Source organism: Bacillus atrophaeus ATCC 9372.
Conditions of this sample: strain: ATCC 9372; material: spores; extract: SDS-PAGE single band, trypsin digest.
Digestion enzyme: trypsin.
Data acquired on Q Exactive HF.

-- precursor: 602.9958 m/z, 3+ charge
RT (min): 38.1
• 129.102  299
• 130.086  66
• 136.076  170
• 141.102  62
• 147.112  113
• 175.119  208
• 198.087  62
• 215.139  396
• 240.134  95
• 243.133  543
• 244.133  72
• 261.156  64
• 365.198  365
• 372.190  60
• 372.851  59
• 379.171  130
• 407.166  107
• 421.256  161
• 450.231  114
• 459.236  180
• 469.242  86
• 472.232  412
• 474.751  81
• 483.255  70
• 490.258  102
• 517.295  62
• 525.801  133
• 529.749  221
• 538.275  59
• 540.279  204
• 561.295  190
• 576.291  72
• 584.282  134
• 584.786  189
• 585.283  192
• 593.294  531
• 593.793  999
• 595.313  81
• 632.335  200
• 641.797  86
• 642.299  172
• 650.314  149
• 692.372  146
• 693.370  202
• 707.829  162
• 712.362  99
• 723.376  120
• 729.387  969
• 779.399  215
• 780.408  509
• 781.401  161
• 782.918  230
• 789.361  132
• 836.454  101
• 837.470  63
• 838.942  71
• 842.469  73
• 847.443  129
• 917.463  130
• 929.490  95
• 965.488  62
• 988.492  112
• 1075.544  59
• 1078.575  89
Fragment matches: 147.11: y1 +K | 261.16: y2 +N | 490.26: y4 +TQ | 561.30: y5 +A | 632.34: y6 +A | 729.39: y7 +P | 365.20: y7(2+) | 842.47: y8 +L | 929.49: y9 +S | 782.92: y14(2+) | 847.44: y15(2+) +E | 243.13: b2 +IE | 965.49: b8 | 483.26: b8(2+) | 1078.58: b9 +L | 129.10: y1-H2O | 130.09: y1-NH3 | 244.13: y2-NH3 | 372.19: y3-NH3 | 712.36: y7-NH3 | 838.94: y15-NH3(2+) | 215.14: a2 | 240.13: internal PAA | 469.24: internal PAATQ
Plausible peptides:
1. IELQKEHSLPAATQNK	almost certain
Modified residues: none; Elemental formula: C78H131N23O26; Matched intensity: 39%; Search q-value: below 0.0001; Residues whose order the peaks leave open: L3-H7, T13-Q14